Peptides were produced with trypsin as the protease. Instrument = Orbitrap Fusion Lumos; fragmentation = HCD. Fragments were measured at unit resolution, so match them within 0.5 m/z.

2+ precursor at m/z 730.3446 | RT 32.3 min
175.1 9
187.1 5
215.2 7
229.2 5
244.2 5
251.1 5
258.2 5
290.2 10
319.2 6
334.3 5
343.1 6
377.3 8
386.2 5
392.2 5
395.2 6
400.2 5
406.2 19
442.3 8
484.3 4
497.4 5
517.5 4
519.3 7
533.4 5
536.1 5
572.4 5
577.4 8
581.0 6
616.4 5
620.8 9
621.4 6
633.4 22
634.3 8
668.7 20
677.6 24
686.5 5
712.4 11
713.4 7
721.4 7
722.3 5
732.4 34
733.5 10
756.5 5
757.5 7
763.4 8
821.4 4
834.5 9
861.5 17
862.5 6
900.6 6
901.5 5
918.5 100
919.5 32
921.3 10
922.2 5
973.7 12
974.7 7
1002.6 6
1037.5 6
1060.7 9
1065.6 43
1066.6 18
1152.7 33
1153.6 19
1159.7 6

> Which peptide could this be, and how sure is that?
#1 GSYSFGEVNISGSR	99%

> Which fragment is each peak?
- 175.1: y1+
- 244.2: y2-H2O+
- 290.2: b3-H2O+
- 319.2: y3+
- 377.3: b4-H2O+
- 395.2: b4+
- 406.2: y4+
- 519.3: y5+
- 533.4: y10++
- 616.4: y6-NH3+
- 633.4: y6+
- 634.3: y6+ isotope
- 721.4: p-H2O++
- 732.4: y7+
- 733.5: y7+ isotope
- 861.5: y8+
- 862.5: y8+ isotope
- 900.6: y9-H2O+
- 918.5: y9+
- 919.5: y9+ isotope
- 1037.5: b10-NH3+
- 1065.6: y10+
- 1066.6: y10+ isotope
- 1152.7: y11+
- 1153.6: y11+ isotope

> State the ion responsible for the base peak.
At m/z 918.5 the ion is y9+, which denotes the last 9 residues (GEVNISGSR), charge 1+.